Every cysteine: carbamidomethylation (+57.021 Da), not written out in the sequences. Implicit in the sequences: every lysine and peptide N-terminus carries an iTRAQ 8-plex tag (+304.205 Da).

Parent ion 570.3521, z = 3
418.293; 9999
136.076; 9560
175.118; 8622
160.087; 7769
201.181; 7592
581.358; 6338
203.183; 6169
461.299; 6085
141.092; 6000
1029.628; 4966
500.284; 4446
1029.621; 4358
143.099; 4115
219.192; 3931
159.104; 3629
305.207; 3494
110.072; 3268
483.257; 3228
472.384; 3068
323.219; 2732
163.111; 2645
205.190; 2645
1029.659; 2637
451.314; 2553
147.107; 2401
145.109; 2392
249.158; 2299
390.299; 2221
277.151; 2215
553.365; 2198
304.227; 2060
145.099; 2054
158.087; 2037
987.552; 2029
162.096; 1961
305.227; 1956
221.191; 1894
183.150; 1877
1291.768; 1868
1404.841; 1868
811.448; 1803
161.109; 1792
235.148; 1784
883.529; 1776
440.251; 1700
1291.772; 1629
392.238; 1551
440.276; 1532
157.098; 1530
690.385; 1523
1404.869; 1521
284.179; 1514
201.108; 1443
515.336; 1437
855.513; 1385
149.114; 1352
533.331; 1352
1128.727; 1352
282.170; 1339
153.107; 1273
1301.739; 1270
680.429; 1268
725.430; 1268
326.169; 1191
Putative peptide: IYVPKPLDR
How sure: fairly high
Next best: none close
Modified residues: only the fixed ones; Calculated mass: 1708.0497 Da; Error: -8.9 ppm; Intensity explained: 30%; Protein match: Protein O-glucosyltransferase 3 (Poglut3, G5E897); Protein positions: 82-90; Organism: Mus musculus; Order not fixed by the main ion series: P4-K5, P6-D8
Fragment matches: Y immonium = 136.076, y1 = 175.118, internal PLD = 326.169, a1 = 390.299, b1 = 418.293, y4-NH3 = 483.257, y4 = 500.284, a2 = 553.365, b2 = 581.358, b3 = 680.429, y6 = 1029.628, y8 = 1291.768

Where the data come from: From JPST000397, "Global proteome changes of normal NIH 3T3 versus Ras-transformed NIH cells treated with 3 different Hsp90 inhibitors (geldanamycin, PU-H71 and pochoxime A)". Organism: Mus musculus. Experimental condition: material: cultured fibroblast cells; time: 24 h treatment; medium: DMEM with 10% fetal bovine serum; mixed in run: normal NIH-3T3 and Ras-transformed NIH-3T3 cells treated with vehicle (DMSO), geldanamycin, PU-H71 or pochoxime A. Proteins were cut into peptides with trypsin. The spectra were recorded on TripleTOF 5600.